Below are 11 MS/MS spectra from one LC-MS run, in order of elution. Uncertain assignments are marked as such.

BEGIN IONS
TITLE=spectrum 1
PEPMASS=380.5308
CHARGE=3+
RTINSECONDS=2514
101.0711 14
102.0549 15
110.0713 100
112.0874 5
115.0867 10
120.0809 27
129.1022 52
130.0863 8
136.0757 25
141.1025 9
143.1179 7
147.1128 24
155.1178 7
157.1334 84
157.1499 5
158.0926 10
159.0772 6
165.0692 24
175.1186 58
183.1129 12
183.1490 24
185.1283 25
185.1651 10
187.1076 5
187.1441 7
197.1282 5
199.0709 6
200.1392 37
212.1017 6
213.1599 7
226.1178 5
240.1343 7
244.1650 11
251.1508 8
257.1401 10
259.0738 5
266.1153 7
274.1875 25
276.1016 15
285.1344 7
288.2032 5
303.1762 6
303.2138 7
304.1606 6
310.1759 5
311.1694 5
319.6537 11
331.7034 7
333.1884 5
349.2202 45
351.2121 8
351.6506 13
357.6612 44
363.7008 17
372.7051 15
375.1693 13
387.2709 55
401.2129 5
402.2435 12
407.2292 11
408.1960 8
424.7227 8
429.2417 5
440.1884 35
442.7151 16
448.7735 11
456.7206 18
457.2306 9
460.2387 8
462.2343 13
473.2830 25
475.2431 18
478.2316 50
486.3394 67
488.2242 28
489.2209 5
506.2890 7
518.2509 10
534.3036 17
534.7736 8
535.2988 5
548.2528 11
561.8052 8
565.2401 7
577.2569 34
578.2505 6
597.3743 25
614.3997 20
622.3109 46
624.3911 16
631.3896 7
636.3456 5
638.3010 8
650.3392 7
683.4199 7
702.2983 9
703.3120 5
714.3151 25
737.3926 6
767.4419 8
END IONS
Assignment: ALAGLHDETGR, 0.99
Mass error: -2.2 ppm
Bond coverage: 8 of 10
Neutral mass: 1138.571 Da
Peak labels: 175.12 = y1, 333.19 = y3, 462.23 = y4, 577.26 = y5, 714.32 = y6, 357.66 = y6^2, 442.72 = y8^2, 478.23 = y9^2, 534.77 = y10^2, 185.13 = b2, 158.09 = y1-NH3, 157.13 = a2, 102.05 = Imm-E, 110.07 = Imm-H, 112.09 = Imm-R-NH3

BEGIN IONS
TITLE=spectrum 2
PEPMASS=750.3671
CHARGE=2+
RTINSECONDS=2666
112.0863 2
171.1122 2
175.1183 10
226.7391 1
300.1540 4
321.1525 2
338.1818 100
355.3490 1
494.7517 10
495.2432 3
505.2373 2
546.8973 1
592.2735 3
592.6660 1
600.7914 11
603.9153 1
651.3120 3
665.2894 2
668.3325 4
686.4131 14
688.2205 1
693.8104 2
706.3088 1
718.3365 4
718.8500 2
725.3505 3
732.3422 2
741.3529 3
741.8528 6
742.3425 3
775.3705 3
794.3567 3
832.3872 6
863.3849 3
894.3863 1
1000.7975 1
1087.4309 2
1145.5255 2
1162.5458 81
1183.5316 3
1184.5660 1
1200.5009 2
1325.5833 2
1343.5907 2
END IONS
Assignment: no reliable match
Neutral mass: 1498.720 Da

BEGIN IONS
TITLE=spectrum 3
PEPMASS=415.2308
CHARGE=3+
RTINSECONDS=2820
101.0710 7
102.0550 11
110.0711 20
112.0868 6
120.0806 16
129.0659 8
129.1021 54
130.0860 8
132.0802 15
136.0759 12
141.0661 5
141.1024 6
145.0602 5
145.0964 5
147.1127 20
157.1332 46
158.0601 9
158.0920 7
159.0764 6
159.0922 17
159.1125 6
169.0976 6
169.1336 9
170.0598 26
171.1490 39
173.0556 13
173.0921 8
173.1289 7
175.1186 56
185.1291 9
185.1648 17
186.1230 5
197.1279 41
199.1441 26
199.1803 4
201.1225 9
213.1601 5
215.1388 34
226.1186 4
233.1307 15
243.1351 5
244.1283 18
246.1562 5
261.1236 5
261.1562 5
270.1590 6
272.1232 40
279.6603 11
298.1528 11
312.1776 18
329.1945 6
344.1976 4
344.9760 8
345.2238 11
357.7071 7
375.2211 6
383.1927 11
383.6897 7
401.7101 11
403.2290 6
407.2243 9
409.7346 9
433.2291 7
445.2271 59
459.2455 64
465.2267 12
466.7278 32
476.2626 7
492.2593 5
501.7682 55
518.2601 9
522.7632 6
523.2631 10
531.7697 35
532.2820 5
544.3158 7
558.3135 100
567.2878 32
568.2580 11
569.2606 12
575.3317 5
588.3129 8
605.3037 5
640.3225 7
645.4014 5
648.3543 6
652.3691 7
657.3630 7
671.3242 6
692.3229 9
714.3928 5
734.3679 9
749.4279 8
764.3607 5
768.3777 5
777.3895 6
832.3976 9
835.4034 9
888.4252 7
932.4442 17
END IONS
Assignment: VVIPAKDMQDK, 0.90
Mass error: +5.1 ppm
Bond coverage: 6 of 10
Neutral mass: 1242.671 Da
Peak labels: 147.11 = y1, 261.12 = y4^2, 764.36 = y6, 835.40 = y7, 932.44 = y8, 466.73 = y8^2, 523.26 = y9^2, 199.14 = b2, 129.10 = y1-H2O, 130.09 = y1-NH3, 244.13 = y2-H2O, 171.15 = a2, 101.07 = Imm-Q

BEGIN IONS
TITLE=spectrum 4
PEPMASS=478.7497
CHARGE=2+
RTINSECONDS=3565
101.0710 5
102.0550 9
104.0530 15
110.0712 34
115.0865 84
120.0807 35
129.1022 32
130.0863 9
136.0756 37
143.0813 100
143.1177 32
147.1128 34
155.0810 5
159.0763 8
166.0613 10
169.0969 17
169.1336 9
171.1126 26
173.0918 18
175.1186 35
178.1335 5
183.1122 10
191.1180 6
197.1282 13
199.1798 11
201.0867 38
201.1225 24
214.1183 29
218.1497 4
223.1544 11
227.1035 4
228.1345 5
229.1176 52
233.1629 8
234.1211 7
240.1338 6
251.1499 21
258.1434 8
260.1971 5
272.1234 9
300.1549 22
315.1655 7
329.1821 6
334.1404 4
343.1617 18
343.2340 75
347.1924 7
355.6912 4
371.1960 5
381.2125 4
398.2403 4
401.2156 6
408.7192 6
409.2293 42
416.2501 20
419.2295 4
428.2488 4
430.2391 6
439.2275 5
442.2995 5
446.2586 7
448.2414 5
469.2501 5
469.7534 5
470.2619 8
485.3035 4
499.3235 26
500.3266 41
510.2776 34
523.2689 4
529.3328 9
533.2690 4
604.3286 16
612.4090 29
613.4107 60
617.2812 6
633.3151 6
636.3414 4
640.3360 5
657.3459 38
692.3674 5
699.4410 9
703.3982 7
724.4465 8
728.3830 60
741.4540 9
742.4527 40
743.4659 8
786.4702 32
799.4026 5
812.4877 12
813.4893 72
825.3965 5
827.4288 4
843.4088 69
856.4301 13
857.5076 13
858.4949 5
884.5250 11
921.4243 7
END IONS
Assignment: DLAFTHPR, 0.70
Neutral mass: 955.485 Da
Peak labels: 175.12 = y1, 409.23 = y3, 510.28 = y4, 657.35 = y5, 728.38 = y6, 229.12 = b2, 300.15 = b3, 355.69 = y6-H2O^2, 201.12 = a2, 110.07 = Imm-H, 120.08 = Imm-F
Likely co-fragmented peptide: VASGILPTAK (2+, m/z 478.79): 147.11 = y1, 171.11 = b2, 218.15 = y2, 258.14 = b3, 315.17 = b4, 416.25 = y4, 428.25 = b5, 529.33 = y5, 699.44 = y7, 786.47 = y8, 857.51 = y9

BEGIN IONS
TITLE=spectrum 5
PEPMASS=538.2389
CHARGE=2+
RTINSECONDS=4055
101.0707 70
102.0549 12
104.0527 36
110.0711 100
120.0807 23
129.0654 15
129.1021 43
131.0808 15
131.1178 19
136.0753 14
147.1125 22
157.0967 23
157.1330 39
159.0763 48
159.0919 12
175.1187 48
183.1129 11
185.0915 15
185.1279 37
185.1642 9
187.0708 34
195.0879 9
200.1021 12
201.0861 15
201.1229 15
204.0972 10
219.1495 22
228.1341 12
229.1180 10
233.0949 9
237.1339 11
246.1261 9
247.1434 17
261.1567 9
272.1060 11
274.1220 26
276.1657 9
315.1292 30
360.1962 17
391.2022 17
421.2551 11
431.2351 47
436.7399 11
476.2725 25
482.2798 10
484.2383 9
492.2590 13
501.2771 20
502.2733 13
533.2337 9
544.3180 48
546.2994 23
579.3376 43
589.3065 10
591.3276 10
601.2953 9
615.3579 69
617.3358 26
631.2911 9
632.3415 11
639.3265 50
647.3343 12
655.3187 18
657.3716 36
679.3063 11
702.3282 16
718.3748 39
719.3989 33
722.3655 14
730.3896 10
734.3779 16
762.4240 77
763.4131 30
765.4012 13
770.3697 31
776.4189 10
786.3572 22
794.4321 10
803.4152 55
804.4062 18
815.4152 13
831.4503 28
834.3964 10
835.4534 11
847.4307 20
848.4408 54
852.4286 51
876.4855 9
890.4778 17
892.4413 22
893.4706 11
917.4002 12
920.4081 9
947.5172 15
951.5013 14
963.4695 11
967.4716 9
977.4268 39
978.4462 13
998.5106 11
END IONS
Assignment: ASMM(ox)YGLMR, 0.45; alternatively ASMMYGLM(ox)R, 0.40
Neutral mass: 1074.463 Da
Peak labels for the first candidate: 175.12 = y1, 639.33 = y5, 786.36 = y6, 917.40 = y7, 159.08 = b2, 722.37 = y6-CH4SO, 272.11 = b3-H2O, 131.08 = a2, 104.05 = Imm-M, 136.08 = Imm-Y
Likely co-fragmented peptide: DAQFALAANR (2+, m/z 538.78): 187.07 = b2, 315.13 = b3, 360.20 = y3, 431.24 = y4, 533.23 = b5, 544.32 = y5, 615.36 = y6, 762.42 = y7, 890.48 = y8

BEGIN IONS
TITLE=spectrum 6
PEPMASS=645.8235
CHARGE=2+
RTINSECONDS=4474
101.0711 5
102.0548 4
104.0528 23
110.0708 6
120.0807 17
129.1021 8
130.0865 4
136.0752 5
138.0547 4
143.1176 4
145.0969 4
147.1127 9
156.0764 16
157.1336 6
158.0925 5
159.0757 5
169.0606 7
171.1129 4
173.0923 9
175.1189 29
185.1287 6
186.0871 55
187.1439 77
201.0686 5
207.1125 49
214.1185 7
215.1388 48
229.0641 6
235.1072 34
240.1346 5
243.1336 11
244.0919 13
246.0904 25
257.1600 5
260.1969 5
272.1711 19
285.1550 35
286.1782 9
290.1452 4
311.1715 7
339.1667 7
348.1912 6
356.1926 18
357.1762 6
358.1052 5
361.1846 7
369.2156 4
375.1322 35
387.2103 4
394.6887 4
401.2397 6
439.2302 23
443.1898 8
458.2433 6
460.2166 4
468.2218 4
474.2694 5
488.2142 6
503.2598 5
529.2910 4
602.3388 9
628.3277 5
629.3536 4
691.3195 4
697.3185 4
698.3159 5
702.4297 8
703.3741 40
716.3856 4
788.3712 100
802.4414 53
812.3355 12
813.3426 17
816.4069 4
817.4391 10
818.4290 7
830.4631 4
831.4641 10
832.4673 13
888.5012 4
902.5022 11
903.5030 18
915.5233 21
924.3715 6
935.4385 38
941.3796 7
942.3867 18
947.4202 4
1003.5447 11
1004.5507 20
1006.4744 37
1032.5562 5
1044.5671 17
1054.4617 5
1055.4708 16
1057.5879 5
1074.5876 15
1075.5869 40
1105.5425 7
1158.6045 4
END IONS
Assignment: ANVAFPNGMVDR, 0.90
Mass error: +10.7 ppm
Bond coverage: 7 of 11
Neutral mass: 1289.632 Da
Peak labels: 175.12 = y1, 290.15 = y2, 691.32 = y6, 788.37 = y7, 394.69 = y7^2, 935.44 = y8, 468.22 = y8^2, 1006.47 = y9, 1105.54 = y10, 186.09 = b2, 285.16 = b3, 356.19 = b4, 503.26 = b5, 169.06 = b2-NH3, 339.17 = b4-NH3, 158.09 = a2, 257.16 = a3, 104.05 = Imm-M, 120.08 = Imm-F
Likely co-fragmented peptide: SFLEDEEPSVH (2+, m/z 644.79): 156.08 = y1, 235.11 = b2, 348.19 = b3, 439.23 = y4, 697.32 = y6, 812.34 = y7, 941.38 = y8, 1054.46 = y9

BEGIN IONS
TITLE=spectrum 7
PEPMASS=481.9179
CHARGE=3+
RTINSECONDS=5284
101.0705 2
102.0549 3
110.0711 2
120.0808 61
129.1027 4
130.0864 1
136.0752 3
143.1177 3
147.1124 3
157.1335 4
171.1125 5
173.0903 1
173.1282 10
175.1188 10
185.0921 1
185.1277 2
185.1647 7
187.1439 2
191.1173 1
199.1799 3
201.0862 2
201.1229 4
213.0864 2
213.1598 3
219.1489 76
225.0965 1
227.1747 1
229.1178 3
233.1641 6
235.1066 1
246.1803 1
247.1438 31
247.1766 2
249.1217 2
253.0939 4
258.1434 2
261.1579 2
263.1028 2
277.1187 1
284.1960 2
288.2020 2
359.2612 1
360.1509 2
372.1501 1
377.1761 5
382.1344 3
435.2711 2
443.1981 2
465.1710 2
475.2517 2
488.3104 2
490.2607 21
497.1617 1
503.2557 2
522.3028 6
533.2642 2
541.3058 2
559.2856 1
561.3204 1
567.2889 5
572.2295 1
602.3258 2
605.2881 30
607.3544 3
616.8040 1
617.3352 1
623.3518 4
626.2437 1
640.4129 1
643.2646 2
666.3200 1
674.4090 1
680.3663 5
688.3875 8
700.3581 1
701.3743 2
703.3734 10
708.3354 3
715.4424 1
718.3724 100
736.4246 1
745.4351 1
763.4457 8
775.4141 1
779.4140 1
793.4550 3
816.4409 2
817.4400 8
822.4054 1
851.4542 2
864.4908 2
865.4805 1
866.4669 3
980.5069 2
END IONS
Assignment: NEQAEAIAEELVK, 0.90
Mass error: +4.6 ppm
Bond coverage: 8 of 12
Neutral mass: 1442.732 Da
Peak labels: 147.11 = y1, 246.18 = y2, 359.26 = y3, 488.31 = y4, 688.39 = y6, 372.15 = b3, 572.23 = b5, 643.26 = b6, 129.10 = y1-H2O, 130.09 = y1-NH3, 626.24 = b6-NH3, 101.07 = Imm-Q, 102.05 = Imm-E
Likely co-fragmented peptide: FVLDLSDR (2+, m/z 482.76): 175.12 = y1, 247.14 = b2, 377.18 = y3, 475.25 = b4, 490.26 = y4, 605.29 = y5, 718.37 = y6, 817.44 = y7

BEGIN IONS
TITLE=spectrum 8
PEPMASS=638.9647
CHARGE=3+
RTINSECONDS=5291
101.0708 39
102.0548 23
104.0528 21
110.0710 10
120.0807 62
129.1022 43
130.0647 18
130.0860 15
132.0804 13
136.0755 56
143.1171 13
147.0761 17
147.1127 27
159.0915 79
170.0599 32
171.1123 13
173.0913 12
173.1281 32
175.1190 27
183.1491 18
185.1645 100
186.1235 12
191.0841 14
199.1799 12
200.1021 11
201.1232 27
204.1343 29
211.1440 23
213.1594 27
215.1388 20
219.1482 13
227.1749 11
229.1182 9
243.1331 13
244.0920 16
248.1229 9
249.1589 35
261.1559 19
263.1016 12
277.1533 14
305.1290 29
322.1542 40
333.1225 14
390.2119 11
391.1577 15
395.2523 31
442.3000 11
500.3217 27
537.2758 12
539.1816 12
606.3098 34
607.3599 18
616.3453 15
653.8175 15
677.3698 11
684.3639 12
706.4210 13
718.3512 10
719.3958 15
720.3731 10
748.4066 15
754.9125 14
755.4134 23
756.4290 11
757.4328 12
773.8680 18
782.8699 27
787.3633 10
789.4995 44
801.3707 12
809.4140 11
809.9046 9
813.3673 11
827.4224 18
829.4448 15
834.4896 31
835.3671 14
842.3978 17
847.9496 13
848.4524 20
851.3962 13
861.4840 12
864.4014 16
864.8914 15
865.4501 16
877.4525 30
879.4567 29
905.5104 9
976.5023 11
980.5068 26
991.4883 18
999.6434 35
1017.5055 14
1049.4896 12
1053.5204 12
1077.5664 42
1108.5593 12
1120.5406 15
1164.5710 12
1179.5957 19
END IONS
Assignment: unidentified
Neutral mass: 1913.872 Da

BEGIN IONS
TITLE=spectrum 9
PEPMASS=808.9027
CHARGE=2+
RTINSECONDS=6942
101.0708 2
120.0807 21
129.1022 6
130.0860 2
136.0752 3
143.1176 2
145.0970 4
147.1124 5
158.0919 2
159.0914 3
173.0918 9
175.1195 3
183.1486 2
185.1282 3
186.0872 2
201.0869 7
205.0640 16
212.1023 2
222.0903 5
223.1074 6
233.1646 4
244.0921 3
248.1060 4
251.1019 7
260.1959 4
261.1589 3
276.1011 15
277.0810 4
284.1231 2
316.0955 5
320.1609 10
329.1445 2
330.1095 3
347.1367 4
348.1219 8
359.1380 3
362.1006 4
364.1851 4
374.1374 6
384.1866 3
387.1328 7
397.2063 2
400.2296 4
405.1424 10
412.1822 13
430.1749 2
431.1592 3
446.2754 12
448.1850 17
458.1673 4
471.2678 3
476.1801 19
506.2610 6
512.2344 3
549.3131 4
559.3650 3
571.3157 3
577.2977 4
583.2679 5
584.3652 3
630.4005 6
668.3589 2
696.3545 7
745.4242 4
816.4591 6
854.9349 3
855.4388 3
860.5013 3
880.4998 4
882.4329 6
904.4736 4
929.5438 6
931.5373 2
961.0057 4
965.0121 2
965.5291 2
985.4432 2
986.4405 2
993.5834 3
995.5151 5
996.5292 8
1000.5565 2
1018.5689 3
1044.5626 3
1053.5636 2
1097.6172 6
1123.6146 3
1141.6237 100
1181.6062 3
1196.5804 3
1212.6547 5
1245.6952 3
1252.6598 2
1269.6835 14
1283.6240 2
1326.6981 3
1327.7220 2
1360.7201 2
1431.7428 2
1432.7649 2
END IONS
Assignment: AEM(ox)GAPDLADAIWLK, 0.99
Mass error: -0.5 ppm
Bond coverage: 13 of 14
Neutral mass: 1615.791 Da
Peak labels: 147.11 = y1, 260.20 = y2, 446.28 = y3, 559.37 = y4, 630.40 = y5, 745.42 = y6, 816.46 = y7, 929.54 = y8, 1044.56 = y9, 1141.62 = y10, 571.32 = y10^2, 1212.65 = y11, 1269.68 = y12, 201.09 = b2, 348.12 = b3, 405.14 = b4, 476.18 = b5, 129.10 = y1-H2O, 130.09 = y1-NH3, 1123.61 = y10-H2O, 1252.66 = y12-NH3, 284.12 = b3-CH4SO, 330.11 = b3-H2O, 387.13 = b4-H2O, 412.18 = b5-CH4SO, 458.17 = b5-H2O, 173.09 = a2, 448.19 = a5, 185.13 = int LA, 205.06 = int M(ox)G, 276.10 = int M(ox)GA, 397.21 = int APDL, 512.23 = int PDLAD, 583.27 = int PDLADA, 159.09 = Imm-W
Likely co-fragmented peptide: TAFIALVNYADGEKAYILAPQR (3+, m/z 808.77): 175.12 = y1, 320.16 = b3, 400.23 = y3, 471.27 = y4, 860.50 = y7, 931.54 = y8, 1245.70 = y11, 1360.72 = y12

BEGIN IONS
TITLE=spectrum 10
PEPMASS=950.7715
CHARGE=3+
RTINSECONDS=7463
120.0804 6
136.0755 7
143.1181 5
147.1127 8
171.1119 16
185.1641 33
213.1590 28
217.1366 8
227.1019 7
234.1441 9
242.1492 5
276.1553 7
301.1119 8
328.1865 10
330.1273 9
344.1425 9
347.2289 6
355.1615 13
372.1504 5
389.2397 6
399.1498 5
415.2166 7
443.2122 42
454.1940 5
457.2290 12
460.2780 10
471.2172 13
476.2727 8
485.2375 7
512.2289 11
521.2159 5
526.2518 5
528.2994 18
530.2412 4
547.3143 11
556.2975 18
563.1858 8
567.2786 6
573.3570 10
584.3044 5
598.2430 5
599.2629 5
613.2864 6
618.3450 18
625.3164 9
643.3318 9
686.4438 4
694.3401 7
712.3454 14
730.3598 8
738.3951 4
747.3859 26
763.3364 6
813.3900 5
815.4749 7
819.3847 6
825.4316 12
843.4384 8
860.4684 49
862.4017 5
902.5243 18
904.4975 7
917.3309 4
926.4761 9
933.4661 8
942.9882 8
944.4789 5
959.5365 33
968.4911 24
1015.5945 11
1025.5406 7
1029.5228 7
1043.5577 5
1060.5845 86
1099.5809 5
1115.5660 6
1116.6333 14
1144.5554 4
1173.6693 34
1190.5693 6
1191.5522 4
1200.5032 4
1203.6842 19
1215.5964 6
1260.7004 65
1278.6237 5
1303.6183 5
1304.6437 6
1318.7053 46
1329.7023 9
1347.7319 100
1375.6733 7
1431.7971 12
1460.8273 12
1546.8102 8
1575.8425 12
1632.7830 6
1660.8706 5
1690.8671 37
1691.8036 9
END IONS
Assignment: C(cam)NSSNPEQLSTPEQYFPMVSM(ox)LFK, 0.50; alternatively C(cam)NSSNPEQLSTPEQYFPM(ox)VSMLFK, 0.40
Neutral mass: 2849.293 Da
Peak labels for the first candidate: 147.11 = y1, 968.49 = y8, 1115.57 = y9, 1278.62 = y10, 1632.78 = y13, 1144.56 = y19^2, 563.19 = b5, 917.33 = b8, 904.50 = y8-CH4SO, 1200.50 = b11-H2O, 120.08 = Imm-F, 136.08 = Imm-Y

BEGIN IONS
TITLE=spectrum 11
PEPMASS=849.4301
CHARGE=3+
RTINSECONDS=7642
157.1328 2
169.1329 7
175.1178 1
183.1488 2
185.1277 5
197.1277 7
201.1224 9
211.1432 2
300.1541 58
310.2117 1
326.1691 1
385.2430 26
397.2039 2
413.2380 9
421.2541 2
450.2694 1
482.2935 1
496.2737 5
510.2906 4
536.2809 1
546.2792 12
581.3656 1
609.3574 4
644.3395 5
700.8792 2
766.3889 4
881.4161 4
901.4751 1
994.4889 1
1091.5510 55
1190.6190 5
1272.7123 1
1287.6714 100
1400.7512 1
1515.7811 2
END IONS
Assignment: DVASGIEYDAAAVALAQADADVALAR, 0.25
Neutral mass: 2545.268 Da
Peak labels: 175.12 = y1, 901.48 = y9

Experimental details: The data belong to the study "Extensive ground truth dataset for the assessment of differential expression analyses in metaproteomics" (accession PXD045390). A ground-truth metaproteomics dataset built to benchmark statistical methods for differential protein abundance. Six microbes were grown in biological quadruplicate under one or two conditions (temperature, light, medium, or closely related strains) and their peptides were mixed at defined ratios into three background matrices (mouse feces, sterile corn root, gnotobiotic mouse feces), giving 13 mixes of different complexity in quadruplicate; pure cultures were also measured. Cleaved with trypsin. Fragmentation: HCD; instrument: Orbitrap Exploris 480.